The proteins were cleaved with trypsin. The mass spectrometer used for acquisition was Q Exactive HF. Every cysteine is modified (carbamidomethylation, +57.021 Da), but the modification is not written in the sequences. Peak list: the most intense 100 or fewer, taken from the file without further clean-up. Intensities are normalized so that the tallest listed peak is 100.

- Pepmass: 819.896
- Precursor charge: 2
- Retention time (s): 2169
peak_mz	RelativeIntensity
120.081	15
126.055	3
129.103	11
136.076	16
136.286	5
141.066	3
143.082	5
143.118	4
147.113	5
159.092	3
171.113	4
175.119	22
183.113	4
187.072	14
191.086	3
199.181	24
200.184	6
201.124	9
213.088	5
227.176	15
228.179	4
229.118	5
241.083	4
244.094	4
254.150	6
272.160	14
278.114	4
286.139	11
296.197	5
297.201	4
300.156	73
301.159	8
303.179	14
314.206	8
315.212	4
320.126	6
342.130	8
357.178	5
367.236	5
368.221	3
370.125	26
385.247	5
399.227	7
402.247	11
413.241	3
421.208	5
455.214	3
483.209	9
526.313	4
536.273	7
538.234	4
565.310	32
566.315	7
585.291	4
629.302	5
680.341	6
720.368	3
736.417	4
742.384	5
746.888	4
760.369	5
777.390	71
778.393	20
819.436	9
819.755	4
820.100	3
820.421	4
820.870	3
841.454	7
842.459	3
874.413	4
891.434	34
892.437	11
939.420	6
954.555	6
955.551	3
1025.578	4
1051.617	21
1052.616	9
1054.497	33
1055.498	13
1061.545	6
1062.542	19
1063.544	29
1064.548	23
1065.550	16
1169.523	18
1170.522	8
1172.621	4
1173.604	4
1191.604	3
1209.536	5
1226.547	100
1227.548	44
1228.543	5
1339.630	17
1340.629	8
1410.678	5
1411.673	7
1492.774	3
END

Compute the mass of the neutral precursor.
By the relation M = (m/z − 1.00728) × 2, M is 1637.777 Da.

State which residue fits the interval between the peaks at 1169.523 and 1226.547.
Gap 57.024: glycine (G), residue mass 57.021.

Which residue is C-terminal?
R, arginine.

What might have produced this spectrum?
1) ADLLGDYNPDYVQR | 99%

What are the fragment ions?
136.076: imm Y, 143.118: int(LG-CO), 171.113: int(LG), 175.119: y1, 187.072: b2, 199.181: int(LL-CO), 200.184: int(LL-CO) iso1, 201.124: int(DL-CO), 213.088: int(PD), 227.176: int(LL), 228.179: int(LL) iso1, 229.118: int(DL), 272.160: a3, 278.114: int(YN), 286.139: int(LGD), 300.156: b3, 301.159: b3 iso1, 303.179: y2, 385.247: a4, 399.227: int(DLLG), 402.247: y3, 413.241: b4, 565.310: y4, 566.315: y4 iso1, 585.291: b6, 680.341: y5, 760.369: y6-NH3, 777.390: y6, 778.393: y6 iso1, 874.413: y7-NH3, 891.434: y7, 892.437: y7 iso1, 1054.497: y8, 1055.498: y8 iso1, 1169.523: y9, 1170.522: y9 iso1, 1226.547: y10, 1227.548: y10 iso1, 1228.543: y10 iso2, 1339.630: y11, 1340.629: y11 iso1